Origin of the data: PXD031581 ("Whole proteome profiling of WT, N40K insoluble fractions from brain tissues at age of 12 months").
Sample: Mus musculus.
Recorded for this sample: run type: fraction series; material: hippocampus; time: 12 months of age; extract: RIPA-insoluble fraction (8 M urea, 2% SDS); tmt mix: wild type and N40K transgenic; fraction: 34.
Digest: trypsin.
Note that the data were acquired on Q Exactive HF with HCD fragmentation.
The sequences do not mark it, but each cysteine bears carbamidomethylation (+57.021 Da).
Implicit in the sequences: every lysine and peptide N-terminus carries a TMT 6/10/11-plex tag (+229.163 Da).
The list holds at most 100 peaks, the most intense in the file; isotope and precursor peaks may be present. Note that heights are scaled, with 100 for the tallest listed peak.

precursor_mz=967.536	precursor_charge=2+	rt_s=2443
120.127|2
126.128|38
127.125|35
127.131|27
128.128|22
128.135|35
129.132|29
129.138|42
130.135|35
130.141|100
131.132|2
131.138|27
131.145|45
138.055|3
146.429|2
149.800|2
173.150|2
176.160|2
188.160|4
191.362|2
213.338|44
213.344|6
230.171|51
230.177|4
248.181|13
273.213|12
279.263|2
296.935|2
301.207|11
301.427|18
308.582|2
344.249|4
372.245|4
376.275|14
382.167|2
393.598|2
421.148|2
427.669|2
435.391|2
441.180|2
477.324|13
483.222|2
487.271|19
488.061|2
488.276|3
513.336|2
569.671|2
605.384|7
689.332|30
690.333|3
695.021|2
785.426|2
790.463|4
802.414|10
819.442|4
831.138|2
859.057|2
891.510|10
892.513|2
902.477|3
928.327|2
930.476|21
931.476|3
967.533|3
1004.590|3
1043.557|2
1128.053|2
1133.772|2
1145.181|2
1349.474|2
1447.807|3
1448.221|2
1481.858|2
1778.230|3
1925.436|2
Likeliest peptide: AADSDLQITNAQTK
Confidence: very high, 99%
Modifications: only the fixed ones; Theoretical neutral mass: 1933.0522 Da; Bonds covered: 11 of 13; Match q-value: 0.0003; Protein match: E3 ubiquitin-protein ligase RBBP6 (Rbbp6, P97868); Position in protein: 41-54; Organism: Mus musculus; Measured neutral mass: 1933.057 Da; Order not shown by the fragments: S4-D5, N10-A11
Fragment assignments:
126.13 → tag reporter
127.13 → tag reporter
127.13 → tag reporter
128.13 → tag reporter
128.14 → tag reporter
129.13 → tag reporter
129.14 → tag reporter
130.14 → tag reporter
130.14 → tag reporter
131.13 → tag reporter
131.14 → tag reporter
131.15 → tag reporter
230.17 → cleaved tag
273.21 → a1
301.21 → b1
344.25 → a2
372.25 → b2
376.28 → y1
477.32 → y2
487.27 → b3
488.28 → b3+i
605.38 → y3
689.33 → b5
690.33 → b5+i
790.46 → y5
802.41 → b6
891.51 → y6
892.51 → y6+i
902.48 → a7
930.48 → b7
931.48 → b7+i
967.53 → prec²⁺
1004.59 → y7
1043.56 → b8
1447.81 → y11